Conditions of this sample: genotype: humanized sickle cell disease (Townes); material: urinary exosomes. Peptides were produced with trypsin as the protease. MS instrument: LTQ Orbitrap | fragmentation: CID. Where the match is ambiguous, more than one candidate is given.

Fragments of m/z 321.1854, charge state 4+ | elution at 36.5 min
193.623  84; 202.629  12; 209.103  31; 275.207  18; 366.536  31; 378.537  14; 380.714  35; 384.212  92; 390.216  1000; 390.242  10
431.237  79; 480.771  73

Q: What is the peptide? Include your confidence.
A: IAHVTLNEEKK (0.99)

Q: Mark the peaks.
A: y3-H2O++ 193.623; y3++ 202.629; internal-AH 209.103; y2+ 275.207; y9+++ 366.536; y6++ 380.714; y10+++ 390.216; y7++ 431.237; y8++ 480.771